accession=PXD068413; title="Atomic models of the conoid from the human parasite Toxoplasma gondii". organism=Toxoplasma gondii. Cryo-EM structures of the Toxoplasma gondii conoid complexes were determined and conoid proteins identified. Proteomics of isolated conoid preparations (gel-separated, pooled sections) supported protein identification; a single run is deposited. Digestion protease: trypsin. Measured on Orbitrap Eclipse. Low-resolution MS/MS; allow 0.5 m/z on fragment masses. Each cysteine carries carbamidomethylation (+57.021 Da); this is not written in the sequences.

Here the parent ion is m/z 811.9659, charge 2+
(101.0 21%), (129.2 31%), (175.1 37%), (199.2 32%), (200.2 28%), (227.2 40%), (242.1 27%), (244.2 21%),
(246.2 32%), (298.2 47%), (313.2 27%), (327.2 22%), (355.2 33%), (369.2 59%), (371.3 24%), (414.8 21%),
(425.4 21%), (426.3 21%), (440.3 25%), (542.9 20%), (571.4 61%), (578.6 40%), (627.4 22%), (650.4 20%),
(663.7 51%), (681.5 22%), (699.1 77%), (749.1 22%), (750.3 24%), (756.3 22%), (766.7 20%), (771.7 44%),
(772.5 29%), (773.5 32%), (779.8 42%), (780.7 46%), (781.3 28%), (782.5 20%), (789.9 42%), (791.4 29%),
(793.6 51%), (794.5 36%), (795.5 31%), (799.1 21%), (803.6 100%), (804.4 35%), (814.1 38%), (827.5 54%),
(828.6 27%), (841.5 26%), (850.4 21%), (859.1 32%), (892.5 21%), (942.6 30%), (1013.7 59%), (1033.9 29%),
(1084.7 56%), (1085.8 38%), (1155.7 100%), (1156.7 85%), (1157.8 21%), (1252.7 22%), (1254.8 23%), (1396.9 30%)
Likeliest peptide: ILAAVAAADKQPVEAR
P(correct): 0.99
Formula: C71H123N21O22; Intensity explained: 46%; Bonds covered: 11 of 15; Species: Toxoplasma gondii; Observed mass: 1621.917 Da; Order taken from the database: K10-Q11, P12-E14
Ion assignments: 175.1 y1, 246.2 y2, 571.4 y5, 827.5 y7, 942.6 y8, 1013.7 y9, 1084.7 y10, 542.9 y10++, 1155.7 y11, 578.6 y11++, 1254.8 y12, 663.7 y13++, 1396.9 y14, 699.1 y14++, 227.2 b2, 298.2 b3, 369.2 b4, 681.5 b8, 199.2 a2, 440.3 a5, 828.6 y7 M+1, 1085.8 y10 M+1, 1156.7 y11 M+1